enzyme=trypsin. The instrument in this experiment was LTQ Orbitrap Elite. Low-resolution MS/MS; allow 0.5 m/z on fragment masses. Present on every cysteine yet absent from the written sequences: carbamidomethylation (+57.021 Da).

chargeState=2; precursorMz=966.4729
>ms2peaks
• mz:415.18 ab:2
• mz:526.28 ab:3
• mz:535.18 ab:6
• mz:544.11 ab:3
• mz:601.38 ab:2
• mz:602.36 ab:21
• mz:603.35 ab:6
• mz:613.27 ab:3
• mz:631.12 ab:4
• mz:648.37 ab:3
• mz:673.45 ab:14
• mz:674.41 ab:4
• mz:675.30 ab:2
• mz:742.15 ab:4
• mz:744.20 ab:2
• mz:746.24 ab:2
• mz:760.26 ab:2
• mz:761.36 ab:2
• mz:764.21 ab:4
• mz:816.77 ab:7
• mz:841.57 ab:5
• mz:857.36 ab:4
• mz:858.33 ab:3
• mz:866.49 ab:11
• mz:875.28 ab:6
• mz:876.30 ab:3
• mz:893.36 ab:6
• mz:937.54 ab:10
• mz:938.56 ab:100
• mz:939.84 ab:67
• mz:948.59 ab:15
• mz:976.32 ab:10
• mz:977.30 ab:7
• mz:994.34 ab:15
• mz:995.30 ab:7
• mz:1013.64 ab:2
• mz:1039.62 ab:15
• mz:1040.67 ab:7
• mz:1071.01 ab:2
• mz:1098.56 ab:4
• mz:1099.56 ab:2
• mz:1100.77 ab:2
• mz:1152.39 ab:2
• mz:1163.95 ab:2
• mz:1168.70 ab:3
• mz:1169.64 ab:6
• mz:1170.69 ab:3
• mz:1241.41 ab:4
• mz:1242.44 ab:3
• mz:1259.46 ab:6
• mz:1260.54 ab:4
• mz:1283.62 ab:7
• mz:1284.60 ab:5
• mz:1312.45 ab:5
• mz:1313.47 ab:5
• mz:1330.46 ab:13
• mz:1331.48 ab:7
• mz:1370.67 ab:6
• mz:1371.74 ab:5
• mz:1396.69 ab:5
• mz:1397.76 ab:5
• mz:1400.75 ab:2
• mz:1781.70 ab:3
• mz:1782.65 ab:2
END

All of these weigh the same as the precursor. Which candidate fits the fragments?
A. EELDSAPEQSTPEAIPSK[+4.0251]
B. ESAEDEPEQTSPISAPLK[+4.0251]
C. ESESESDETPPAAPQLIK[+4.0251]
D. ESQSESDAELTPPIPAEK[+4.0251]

Selected: C, ESESESDETPPAAPQLIK[+4.0251].

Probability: 0.99
Ion assignments: 938.56 [y9], 602.36 [y5], 1039.62 [y10], 994.34 [b9], 673.45 [y6], 1330.46 [b13], 976.32 [b9-H2O], 995.30 [b9 iso1], 1040.67 [y10 iso1], 1331.48 [b13 iso1], 1283.62 [y12], 1259.46 [b12], 603.35 [y5 iso1], 893.36 [b8], 875.28 [b8-H2O], 1370.67 [y13], 841.57 [y8], 1371.74 [y13 iso1], 1312.45 [b13-H2O], 1284.60 [y12 iso1], 631.12 [b6-H2O], 1260.54 [b12 iso1], 674.41 [y6 iso1], 764.21 [b7], 1241.41 [b12-H2O], 876.30 [b8-H2O iso1], 544.11 [b5-H2O], 1168.70 [y11], 1781.70 [b17], 415.18 [b4-H2O], 746.24 [b7-H2O], 1782.65 [b17 iso1]